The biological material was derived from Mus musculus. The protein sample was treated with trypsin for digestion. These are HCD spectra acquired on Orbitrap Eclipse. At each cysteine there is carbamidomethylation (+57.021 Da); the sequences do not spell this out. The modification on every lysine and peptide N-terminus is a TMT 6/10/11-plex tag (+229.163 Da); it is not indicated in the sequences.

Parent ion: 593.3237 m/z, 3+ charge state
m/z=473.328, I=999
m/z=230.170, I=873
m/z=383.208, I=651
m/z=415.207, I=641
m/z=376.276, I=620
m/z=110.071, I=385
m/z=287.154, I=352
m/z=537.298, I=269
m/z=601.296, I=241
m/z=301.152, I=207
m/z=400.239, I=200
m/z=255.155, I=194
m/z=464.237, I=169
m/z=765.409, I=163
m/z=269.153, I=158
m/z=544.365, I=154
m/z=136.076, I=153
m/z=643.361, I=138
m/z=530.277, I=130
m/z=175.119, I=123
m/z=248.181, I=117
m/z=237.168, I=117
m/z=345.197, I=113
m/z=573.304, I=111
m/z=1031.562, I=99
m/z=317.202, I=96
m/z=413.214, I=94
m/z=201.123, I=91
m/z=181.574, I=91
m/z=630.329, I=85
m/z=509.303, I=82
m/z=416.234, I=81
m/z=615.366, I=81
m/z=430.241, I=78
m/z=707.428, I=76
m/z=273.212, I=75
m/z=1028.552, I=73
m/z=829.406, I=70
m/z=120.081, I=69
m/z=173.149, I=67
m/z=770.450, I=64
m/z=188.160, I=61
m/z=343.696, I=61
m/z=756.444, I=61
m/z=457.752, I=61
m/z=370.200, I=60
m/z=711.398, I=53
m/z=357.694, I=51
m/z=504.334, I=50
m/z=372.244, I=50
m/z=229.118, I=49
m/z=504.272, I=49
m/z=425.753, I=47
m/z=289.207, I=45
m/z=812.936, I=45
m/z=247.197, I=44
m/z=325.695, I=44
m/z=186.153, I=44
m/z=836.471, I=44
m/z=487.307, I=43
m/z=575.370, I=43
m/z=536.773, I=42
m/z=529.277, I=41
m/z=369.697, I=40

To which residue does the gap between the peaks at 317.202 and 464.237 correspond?
The gap amounts to 147.035; the matching residue is methionine (M) with oxidation at residue mass 147.035.

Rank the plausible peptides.
SM(+15.99)HLDIEYAPK
Assignment confidence: very strong, 99%
Other contenders: nothing close

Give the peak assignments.
473.328 [y2]; 230.170 [cleaved tag]; 415.207 [b5 2+]; 376.276 [y1]; 110.071 [imm H]; 537.298 [b3-CH4SO]; 601.296 [b3]; 301.152 [b3 2+]; 400.239 [b2-CH4SO]; 464.237 [b2]; 765.409 [b5-CH4SO]; 544.365 [y3]; 136.076 [imm Y]; 237.168 [y2 2+]; 573.304 [a3]; 317.202 [b1]; 201.123 [LD-CO internal]; 707.428 [y4]; 829.406 [b5]; 357.694 [b4 2+]; 229.118 [LD internal]; 289.207 [a1]; 836.471 [y5]
Probable co-eluting peptide: ADNLIPGTR, 2+, precursor 593.34. Ions: 175.119 [y1]; 416.234 [b2]; 430.241 [y4]; 530.277 [b3]; 643.361 [b4]; 756.444 [b5]; 770.450 [y7]